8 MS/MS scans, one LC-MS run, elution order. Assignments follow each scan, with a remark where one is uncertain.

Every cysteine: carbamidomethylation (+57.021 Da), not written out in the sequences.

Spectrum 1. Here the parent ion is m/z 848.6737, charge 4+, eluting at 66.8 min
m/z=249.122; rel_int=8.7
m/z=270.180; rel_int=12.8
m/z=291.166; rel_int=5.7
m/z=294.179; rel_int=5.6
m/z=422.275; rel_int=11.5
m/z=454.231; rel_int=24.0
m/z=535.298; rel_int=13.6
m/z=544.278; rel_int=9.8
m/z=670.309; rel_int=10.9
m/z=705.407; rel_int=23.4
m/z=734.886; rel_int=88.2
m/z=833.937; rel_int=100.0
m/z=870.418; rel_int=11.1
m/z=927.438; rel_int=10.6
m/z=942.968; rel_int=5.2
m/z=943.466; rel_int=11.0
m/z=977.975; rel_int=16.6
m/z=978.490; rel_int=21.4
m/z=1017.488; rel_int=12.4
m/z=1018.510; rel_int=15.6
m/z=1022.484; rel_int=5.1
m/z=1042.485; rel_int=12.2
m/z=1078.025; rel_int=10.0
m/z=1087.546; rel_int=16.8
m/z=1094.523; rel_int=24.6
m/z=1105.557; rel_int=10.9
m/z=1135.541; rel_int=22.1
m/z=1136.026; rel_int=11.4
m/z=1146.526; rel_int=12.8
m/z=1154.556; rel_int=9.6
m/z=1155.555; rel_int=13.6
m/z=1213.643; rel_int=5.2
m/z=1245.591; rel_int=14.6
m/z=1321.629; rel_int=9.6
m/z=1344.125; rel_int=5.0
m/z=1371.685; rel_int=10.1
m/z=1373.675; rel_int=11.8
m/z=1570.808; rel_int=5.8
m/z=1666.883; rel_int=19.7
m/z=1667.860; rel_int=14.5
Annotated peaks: y3 = 291.166, y4 = 454.231, y6 = 670.309, y8 = 870.418, y9 = 1017.488, y10 = 1146.526, y11 = 1245.591, y12 = 1373.675, y15 = 1666.883, y15 2+ = 833.937, y17 2+ = 942.968, y18 2+ = 978.490, b3 = 270.180, b7 = 705.407, b11 = 1105.557, b11-H2O = 1087.546, b11-H2O 2+ = 544.278, int(PPV) = 294.179, int(PPVK) = 422.275, y17 2+ isotope = 943.466
Match: VAVVQHAPSESVDNASMPPVKVEFSLTDYGSK as its M+3 isotope [0.50] or VAVVQHAPSESVDN(deam)ASMPPVKVEFSLTDYGSK as its M+2 isotope [0.40]
The 1 Da shift has two readings: isotope or deamidation.

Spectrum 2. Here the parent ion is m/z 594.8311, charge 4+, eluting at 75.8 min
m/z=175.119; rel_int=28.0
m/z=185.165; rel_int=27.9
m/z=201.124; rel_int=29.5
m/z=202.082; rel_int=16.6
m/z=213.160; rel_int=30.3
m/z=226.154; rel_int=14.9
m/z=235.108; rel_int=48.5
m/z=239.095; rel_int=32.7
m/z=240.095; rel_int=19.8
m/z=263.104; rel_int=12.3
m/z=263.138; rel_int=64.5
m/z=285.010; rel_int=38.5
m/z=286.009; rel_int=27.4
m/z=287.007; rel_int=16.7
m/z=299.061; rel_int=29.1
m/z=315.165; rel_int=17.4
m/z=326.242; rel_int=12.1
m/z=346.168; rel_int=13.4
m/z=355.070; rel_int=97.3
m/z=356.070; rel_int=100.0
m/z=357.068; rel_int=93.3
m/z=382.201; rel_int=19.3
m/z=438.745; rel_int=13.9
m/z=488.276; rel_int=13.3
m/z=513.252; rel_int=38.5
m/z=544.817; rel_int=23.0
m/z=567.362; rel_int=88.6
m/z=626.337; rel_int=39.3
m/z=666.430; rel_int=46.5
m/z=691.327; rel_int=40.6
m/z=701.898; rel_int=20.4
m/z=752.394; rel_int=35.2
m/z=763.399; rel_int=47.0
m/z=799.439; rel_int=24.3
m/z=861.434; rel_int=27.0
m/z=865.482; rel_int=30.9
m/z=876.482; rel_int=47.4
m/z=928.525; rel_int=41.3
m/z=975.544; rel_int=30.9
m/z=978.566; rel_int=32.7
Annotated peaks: y1 = 175.119, y4 = 513.252, y5 = 626.337, y6 = 763.399, y6 2+ = 382.201, y7 = 876.482, y7 2+ = 438.745, y8 = 975.544, y8 2+ = 488.276, y9 2+ = 544.817, y12 2+ = 701.898, int(NIS) = 315.165, int(LLV) = 326.242
Match: GLPKN(deam)SFNISNLLVLHLSHNR as its M+2 isotope [0.45] or GLPKNSFN(deam)ISNLLVLHLSHNR as its M+2 isotope [0.40]

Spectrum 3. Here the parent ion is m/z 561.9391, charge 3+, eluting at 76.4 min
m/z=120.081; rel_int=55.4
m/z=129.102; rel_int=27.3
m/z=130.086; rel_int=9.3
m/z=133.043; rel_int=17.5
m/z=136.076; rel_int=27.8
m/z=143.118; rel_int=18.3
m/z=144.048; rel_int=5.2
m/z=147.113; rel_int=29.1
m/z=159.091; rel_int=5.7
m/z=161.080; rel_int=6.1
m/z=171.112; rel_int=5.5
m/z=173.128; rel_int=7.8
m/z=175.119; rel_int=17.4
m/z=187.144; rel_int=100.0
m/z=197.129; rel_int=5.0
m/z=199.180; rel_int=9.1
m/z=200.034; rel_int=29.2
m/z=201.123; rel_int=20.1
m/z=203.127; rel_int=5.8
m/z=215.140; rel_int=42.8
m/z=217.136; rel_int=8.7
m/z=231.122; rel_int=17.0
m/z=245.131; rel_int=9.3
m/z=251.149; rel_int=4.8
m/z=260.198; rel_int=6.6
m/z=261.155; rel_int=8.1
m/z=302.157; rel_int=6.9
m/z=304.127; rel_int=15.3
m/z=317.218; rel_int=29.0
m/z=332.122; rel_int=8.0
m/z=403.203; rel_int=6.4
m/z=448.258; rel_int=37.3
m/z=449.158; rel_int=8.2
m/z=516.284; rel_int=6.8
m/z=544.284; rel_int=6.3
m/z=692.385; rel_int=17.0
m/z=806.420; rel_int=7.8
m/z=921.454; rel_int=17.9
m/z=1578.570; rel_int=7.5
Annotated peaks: y1 = 147.113, y2 = 260.198, y3 = 317.218, y4 = 448.258, y6 = 692.385, y7 = 806.420, y8 = 921.454, b2 = 215.140, y1-H2O = 129.102, y1-NH3 = 130.086, b2-H2O = 197.129, a2 = 187.144, int(GI-CO) = 143.118, int(GI) = 171.112, int(ML-CO) = 217.136, int(ML) = 245.131, imm(C(cam)) = 133.043
Match: TLLN(deam)ASCDNMLMGIK as its M+2 isotope [0.85]

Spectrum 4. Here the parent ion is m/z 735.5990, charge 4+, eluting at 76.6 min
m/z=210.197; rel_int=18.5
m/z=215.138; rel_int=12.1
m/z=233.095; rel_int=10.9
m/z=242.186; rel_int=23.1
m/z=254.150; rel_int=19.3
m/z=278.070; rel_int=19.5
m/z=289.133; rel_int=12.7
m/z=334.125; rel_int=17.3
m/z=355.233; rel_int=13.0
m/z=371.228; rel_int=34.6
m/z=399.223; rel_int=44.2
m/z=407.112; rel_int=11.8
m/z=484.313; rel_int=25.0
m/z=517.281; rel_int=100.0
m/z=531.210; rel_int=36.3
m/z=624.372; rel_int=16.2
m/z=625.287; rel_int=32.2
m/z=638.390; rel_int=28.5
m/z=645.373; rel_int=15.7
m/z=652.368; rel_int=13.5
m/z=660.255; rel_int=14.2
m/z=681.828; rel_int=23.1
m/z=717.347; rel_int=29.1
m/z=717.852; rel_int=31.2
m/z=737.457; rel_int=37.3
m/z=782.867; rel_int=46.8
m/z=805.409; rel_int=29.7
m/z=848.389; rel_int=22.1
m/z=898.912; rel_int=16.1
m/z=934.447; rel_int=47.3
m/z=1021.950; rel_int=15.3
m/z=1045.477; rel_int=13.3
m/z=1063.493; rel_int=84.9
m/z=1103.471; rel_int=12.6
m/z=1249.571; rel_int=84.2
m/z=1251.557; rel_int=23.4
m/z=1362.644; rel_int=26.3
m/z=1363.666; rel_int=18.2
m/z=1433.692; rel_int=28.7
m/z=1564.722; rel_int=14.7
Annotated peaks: y4 = 517.281, y5 = 645.373, y6 = 805.409, y7 = 934.447, y8 = 1063.493, y9 = 1249.571, y9 2+ = 625.287, y10 = 1362.644, y10 2+ = 681.828, y11 = 1433.692, y11 2+ = 717.347, y12 = 1564.722, y12 2+ = 782.867, y13 2+ = 848.389, y14 2+ = 898.912, b2 = 242.186, b3 = 371.228, b4 = 484.313, b6 = 638.390, b7 = 737.457, y8-H2O = 1045.477, int(TM) = 233.095, int(PGV) = 254.150, int(CK) = 289.133, int(MMA) = 334.125, y11 2+ isotope = 717.852
Match: LKELPGVCN(deam)ETMMALWEECKPCLK as its M+2 isotope [0.80] or LKELPGVCNETMMALWEECKPCLK as its M+3 isotope [0.10]
The 1 Da shift has two readings: isotope or deamidation.

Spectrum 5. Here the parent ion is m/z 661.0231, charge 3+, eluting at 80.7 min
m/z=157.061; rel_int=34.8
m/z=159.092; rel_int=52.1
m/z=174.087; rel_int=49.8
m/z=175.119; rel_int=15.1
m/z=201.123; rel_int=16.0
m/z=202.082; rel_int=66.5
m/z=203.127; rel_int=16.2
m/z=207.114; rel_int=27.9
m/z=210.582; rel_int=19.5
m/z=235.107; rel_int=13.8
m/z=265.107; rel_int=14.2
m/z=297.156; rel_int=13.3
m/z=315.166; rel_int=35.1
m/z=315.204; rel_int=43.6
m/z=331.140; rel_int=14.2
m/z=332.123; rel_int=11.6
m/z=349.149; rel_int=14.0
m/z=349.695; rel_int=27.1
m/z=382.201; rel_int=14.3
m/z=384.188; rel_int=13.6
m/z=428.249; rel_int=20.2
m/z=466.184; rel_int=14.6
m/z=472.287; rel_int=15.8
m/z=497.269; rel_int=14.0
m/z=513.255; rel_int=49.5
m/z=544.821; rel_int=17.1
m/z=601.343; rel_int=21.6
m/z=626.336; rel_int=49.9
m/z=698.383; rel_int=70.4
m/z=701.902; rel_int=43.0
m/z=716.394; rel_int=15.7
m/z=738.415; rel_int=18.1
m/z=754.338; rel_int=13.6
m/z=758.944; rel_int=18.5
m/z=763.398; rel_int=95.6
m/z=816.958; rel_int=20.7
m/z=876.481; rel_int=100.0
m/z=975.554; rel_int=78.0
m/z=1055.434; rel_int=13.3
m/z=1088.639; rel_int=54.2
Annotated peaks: y1 = 175.119, y4 = 513.255, y5 = 626.336, y6 = 763.398, y6 2+ = 382.201, y7 = 876.481, y8 = 975.554, y9 = 1088.639, y9 2+ = 544.821, y12 2+ = 701.902, b2 = 202.082, b3 = 349.149, b3-H2O = 331.140, b3-NH3 = 332.123, a2 = 174.087, int(IS) = 201.123, int(SF-CO) = 207.114, int(SF) = 235.107, int(ISN-H2O) = 297.156, int(ISN) = 315.166, int(ISNL) = 428.249
Match: NSFN(deam)ISNLLVLHLSHNR as its M+2 isotope [0.65] or NSFNISNLLVLHLSHNR as its M+3 isotope [0.15] or NSFNISN(deam)LLVLHLSHNR as its M+2 isotope [0.05]
The 1 Da shift has two readings: isotope or deamidation.

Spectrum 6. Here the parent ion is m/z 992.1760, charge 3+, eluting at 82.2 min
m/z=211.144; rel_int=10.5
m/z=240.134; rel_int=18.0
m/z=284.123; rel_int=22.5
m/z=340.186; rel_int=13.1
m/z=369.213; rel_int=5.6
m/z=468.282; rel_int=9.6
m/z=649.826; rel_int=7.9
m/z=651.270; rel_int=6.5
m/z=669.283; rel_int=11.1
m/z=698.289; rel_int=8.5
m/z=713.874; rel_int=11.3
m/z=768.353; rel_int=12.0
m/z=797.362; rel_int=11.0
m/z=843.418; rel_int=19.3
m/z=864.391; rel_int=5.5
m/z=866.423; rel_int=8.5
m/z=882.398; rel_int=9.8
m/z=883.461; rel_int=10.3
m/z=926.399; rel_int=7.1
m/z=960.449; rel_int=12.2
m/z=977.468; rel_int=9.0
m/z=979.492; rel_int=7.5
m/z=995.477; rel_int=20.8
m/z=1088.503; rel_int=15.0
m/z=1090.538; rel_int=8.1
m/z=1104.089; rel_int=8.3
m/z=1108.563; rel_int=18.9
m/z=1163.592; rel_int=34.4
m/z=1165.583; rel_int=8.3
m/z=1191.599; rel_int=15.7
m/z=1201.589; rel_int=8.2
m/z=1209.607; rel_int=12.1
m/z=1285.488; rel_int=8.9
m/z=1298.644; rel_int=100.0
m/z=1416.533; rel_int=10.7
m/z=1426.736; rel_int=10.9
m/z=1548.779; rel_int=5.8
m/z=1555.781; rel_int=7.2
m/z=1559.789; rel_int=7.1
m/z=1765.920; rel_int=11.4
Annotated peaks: y6 = 843.418, b6 = 669.283, b7 = 768.353, b8 = 882.398, b9 = 995.477, b10 = 1108.563, b11 = 1209.607, b14 = 1548.779, b6-H2O = 651.270, b8-H2O = 864.391, b9-H2O = 977.468, b11-H2O = 1191.599, int(PLE) = 340.186, int(PLEK) = 468.282
Match: ESVTDHVNLITPLEKPLQN(deam)FTLCFR as its M+2 isotope [0.80] or ESVTDHVNLITPLEKPLQ(deam)NFTLCFR as its M+2 isotope [0.05]

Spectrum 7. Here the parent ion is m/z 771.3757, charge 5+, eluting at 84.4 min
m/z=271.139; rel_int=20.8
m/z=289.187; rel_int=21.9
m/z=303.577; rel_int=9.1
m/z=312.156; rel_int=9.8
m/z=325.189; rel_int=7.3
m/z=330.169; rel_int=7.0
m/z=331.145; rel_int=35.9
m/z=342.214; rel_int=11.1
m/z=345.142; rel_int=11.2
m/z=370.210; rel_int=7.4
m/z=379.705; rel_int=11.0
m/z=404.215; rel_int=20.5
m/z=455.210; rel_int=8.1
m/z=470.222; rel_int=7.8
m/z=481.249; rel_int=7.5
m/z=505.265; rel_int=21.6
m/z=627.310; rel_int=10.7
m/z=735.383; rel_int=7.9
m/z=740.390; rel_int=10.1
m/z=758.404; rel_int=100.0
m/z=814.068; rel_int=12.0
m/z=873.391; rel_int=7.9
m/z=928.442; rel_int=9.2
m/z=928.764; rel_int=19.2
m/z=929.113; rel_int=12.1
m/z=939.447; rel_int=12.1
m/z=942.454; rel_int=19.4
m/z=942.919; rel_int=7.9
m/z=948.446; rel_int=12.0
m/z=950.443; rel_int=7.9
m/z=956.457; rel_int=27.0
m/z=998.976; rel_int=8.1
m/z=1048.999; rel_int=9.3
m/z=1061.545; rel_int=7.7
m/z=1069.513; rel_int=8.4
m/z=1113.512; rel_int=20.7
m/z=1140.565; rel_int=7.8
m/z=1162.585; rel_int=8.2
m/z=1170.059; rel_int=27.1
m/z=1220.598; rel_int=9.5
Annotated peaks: y3 = 289.187, y4 = 404.215, y5 = 505.265, y8 = 758.404, y8 2+ = 379.705, y17 2+ = 942.919, y22 2+ = 1220.598, y22 3+ = 814.068, y25 3+ = 928.764, b3 = 271.139, b4 = 370.210, b6 = 627.310, b7 = 740.390, b9 = 956.457, b19 2+ = 1061.545, b5-NH3 = 481.249, b9-NH3 = 939.447, a4 = 342.214, int(ELS-H2O) = 312.156, int(ELS) = 330.169, int(SEQ) = 345.142, int(PGVTD) = 470.222
Match: VGNVQELSELSEQVLETLH(ox)DAM(ox)HETLCPGVTDAAK [0.20] or VGNVQELSELSEQVLETLHDAM(ox)H(ox)ETLCPGVTDAAK [0.15]
The doubt is over which residue is modified.

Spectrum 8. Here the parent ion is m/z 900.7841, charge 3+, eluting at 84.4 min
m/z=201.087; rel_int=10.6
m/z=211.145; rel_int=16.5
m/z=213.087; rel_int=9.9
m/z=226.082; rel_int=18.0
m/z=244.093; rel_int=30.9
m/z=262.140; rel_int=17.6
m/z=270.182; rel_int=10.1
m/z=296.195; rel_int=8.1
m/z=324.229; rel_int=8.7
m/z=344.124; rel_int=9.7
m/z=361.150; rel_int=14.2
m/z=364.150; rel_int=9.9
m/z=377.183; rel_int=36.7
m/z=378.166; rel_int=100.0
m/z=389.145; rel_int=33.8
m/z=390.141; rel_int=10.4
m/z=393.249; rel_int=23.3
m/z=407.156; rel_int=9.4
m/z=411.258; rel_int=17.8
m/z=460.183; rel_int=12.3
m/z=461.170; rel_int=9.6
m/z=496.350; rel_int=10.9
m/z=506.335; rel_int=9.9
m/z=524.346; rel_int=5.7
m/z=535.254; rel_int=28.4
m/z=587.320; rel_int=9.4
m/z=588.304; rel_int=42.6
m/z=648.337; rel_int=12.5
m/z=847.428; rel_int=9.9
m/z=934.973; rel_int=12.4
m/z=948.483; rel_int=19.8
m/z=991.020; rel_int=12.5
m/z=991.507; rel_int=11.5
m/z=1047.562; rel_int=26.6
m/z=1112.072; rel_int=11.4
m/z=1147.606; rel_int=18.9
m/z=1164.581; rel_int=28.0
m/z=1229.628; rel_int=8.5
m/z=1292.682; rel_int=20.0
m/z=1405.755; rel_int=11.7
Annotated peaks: y2 = 262.140, y4 = 535.254, y5 = 648.337, y7 = 847.428, y8 = 948.483, y9 = 1047.562, b2 = 244.093, b3 = 407.156, b2-H2O = 226.082, b3-H2O = 389.145, b4-H2O = 460.183, b4-NH3 = 461.170, int(YAE) = 364.150
Match: ENYAELLEDAFLKN(deam)VTAQICIDK as its M+2 isotope [0.75] or ENYAELLEDAFLKNVTAQICIDK as its M+3 isotope [0.10]
The 1 Da shift has two readings: isotope or deamidation.

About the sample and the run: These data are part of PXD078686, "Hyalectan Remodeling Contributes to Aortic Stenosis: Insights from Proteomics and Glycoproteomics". Sample organism: Homo sapiens. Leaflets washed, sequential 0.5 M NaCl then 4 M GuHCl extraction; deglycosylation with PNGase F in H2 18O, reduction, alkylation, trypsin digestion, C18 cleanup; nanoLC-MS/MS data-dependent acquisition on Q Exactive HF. Recorded for this sample: material: aortic valve leaflet; extract: 4 M guanidine hydrochloride extract (core matrisome), deglycosylated. Proteins were cut into peptides with trypsin. Acquisition: HCD on Q Exactive HF.